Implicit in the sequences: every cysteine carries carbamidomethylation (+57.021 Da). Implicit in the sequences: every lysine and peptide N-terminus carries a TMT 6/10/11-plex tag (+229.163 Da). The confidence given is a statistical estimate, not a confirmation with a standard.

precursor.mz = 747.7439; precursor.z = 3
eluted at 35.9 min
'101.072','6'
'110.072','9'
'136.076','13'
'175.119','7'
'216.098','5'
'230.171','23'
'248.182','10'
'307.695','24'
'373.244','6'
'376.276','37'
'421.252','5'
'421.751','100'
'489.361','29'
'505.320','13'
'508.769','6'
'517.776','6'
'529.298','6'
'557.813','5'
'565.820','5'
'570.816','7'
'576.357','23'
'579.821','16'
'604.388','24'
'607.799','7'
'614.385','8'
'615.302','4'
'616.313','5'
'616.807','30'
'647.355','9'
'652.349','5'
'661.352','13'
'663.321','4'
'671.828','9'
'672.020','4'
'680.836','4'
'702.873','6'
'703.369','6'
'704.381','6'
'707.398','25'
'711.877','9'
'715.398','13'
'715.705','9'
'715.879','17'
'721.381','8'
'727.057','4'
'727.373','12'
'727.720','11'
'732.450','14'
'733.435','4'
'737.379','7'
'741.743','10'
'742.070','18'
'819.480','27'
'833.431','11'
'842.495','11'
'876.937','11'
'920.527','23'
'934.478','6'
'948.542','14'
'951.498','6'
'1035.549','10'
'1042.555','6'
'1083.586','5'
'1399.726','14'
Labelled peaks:
376.276: y1 +K
489.361: y2 +L
604.388: y3 +D
732.450: y4 +Q
819.480: y5 +S
920.527: y6 +T
1083.586: y7 +Y
1399.726: y10 +TNT
614.385: b3 +RLD
307.695: b3^2+
842.495: b5 +IN(+0.98)
421.751: b5^2+
529.298: b7^2+ +TN
579.821: b8^2+ +T
661.352: b9^2+ +Y
711.877: b10^2+ +T
876.937: b13^2+ +SQD
570.816: b8-18^2+
652.349: b9-18^2+
702.873: b10-18^2+
703.369: b10-17^2+
741.743: p-18^3+
742.070: p-17^3+
216.098: internal-TN
101.072: Q immonium
136.076: Y immonium
230.171: intact tag
Best hit: RLDIN(+0.98)TNTYTSQDLK, very high
Modified residues: deamidation on N5
Formula: C91[13C]8H163N23[15N]2O33
Calculated mass: 2240.2054 Da
Mass error: +2.0 ppm
Cleavages seen: 10 of 14

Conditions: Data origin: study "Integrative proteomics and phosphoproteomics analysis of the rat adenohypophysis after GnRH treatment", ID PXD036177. This sample is of Rattus norvegicus origin. Conditions of this sample: material: adenohypophysis; multiplexed conditions: negative control and GnRH (gonadorelin) treated. Digested with trypsin. For these measurements the instrument was Q Exactive HF and fragmentation was done by HCD.